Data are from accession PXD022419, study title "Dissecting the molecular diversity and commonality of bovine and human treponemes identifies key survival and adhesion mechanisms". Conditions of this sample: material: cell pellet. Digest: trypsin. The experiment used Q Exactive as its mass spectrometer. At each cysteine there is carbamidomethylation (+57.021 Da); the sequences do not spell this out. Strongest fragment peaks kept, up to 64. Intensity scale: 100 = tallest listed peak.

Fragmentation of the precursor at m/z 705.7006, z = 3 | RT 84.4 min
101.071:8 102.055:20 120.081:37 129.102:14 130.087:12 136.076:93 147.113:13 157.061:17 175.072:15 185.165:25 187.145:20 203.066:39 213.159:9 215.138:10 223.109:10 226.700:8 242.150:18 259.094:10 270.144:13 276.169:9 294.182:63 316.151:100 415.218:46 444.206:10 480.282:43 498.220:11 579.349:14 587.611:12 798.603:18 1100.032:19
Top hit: SDIVIQTLSSYEEAVSVFK
Confidence: 90%
Mods: none
Chemical formula: C95H151N21O33
Calculated mass: 2114.0783 Da
Matched intensity: 84%
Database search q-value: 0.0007
Protein: Cyclic nucleotide-binding domain protein (FUT82_04460, A0A0B7GSZ0)
Protein positions: 26-44
Precursor neutral mass: 2114.080 Da
Annotation:
101.07 immonium Q
102.06 immonium E
120.08 immonium F
129.10 y1-H2O
130.09 y1-NH3
136.08 immonium Y
147.11 y1
175.07 a2
185.17 int(IV-CO)
187.15 int(TL-CO)
203.07 b2
213.16 int(IV)
215.14 int(TL)
242.15 int(IQ)
259.09 int(EE)
276.17 y2-H2O
294.18 y2
316.15 b3
415.22 b4
480.28 y4
579.35 y5